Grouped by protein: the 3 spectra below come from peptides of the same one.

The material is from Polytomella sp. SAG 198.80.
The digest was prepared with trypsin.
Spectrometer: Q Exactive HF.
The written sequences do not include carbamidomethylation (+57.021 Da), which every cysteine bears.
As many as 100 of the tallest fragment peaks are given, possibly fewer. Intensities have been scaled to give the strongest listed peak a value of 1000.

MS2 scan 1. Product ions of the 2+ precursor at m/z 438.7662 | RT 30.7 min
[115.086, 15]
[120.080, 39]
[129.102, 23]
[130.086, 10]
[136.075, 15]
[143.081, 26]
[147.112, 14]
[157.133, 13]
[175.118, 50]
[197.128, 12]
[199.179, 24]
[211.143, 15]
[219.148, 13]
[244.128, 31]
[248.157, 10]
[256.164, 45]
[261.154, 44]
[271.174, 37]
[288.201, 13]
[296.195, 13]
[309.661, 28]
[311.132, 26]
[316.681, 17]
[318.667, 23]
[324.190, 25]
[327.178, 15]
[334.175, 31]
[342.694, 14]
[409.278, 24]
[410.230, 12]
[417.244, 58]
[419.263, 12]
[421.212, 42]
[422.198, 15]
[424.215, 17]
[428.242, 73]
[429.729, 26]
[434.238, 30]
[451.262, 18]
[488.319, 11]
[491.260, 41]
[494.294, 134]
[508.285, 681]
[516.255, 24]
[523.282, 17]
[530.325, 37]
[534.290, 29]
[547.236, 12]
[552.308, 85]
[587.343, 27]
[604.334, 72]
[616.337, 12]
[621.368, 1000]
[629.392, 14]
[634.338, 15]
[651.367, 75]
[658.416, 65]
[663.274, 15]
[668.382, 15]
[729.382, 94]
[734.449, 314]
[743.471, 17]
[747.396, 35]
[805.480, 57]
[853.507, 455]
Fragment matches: y(1) 175.118, y(2) 288.201, y(3) 451.262, y(4) 508.285, y(5) 621.368, y(6) 734.449, y(7) 805.480, b(2) 143.081, b(3) 256.164, y(2)-NH3 271.174, y(3)-NH3 434.238, y(4)-NH3 491.260, a(2) 115.086, int. LGY 334.175, imm. Y 136.075
Best match: AAILGYLR - 99%

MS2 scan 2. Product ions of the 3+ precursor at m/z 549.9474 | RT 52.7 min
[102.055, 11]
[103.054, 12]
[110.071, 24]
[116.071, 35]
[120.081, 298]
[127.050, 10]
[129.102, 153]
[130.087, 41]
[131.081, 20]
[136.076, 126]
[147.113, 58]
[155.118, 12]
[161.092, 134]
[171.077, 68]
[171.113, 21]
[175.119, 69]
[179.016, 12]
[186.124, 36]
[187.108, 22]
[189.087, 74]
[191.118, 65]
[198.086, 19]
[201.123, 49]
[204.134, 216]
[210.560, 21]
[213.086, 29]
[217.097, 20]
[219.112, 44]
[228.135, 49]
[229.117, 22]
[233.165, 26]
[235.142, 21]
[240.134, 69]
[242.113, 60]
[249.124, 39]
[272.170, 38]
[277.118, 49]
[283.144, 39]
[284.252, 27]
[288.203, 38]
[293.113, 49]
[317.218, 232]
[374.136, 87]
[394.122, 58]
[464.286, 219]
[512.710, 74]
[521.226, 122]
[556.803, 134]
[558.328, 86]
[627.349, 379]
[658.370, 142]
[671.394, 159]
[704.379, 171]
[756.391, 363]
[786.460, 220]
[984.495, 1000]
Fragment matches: y(1) 147.113, y(2) 204.134, y(3) 317.218, y(4) 464.286, y(5) 627.349, y(6) 756.391, y(8) 984.495, y(9) 2+ 556.803, b(2) 189.087, y(1)-H2O 129.102, y(1)-NH3 130.087, y(2)-H2O 186.124, y(2)-NH3 187.108, b(2)-H2O 171.077, b(3)-H2O 242.113, a(2) 161.092, int. LG 171.113, int. AF-CO 191.118, int. DL-CO 201.123, int. AF 219.112, int. DL 229.117, int. FE-CO 249.124, int. FE 277.118, int. EY 293.113, int. DLEY 521.226, imm. E 102.055, imm. F 120.081, imm. Y 136.076
Best match: TSAFEKDLEYFLGK - 99%

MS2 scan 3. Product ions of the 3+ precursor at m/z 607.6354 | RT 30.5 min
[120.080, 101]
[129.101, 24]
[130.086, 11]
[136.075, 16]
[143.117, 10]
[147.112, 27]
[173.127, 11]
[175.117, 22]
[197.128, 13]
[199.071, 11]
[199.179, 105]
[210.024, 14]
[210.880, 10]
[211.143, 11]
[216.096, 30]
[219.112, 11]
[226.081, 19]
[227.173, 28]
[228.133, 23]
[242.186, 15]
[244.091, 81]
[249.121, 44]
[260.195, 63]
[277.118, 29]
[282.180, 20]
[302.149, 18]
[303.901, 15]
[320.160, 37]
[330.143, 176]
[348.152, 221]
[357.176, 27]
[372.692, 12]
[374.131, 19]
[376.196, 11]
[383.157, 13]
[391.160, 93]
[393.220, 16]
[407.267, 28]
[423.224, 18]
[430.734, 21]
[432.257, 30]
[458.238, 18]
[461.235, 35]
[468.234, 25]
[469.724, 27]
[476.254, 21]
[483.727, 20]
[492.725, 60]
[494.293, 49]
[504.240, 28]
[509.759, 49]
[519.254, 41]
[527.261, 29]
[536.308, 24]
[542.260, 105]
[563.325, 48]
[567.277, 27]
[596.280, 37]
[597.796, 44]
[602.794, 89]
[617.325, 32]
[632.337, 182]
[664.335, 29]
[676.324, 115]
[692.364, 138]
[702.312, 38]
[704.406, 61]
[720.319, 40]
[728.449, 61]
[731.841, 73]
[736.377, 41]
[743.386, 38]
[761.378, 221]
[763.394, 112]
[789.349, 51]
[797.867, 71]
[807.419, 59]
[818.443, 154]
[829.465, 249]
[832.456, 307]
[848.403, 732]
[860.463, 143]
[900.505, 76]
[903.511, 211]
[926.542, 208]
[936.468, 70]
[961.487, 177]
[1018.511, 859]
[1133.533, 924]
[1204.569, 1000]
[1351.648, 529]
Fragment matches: y(1) 147.112, y(3) 432.257, y(5) 632.337, y(6) 761.378, y(7) 848.403, y(8) 961.487, y(9) 1018.511, y(9) 2+ 509.759, y(10) 1133.533, y(10) 2+ 567.277, y(11) 1204.569, y(11) 2+ 602.794, y(12) 1351.648, y(12) 2+ 676.324, y(14) 2+ 797.867, b(2) 227.173, b(5) 617.325, y(1)-H2O 129.101, y(1)-NH3 130.086, y(13)-H2O 2+ 731.841, y(14)-NH3 2+ 789.349, a(2) 199.179, int. NE-CO 216.096, int. FA 219.112, int. NE-H2O 226.081, int. LN 228.133, int. NE 244.091, int. EF-CO 249.121, int. EF 277.118, int. EFA-H2O 330.143, int. EFA 348.152, int. LNE 357.176, int. NEF 391.160, int. LNEF 504.240, imm. F 120.080
Best match: ILNEFADGLSEAEREK - 99%

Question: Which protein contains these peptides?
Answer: Heme oxygenase (PPAR00522_LOCUS3489, A0A7S0Y954, Polytomella parva).

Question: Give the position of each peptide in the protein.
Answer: TSAFEKDLEYFLGK (94-107), ILNEFADGLSEAEREK (191-206), AAILGYLR (231-238).

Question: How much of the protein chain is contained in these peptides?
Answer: Coverage 14% (38/267 residues).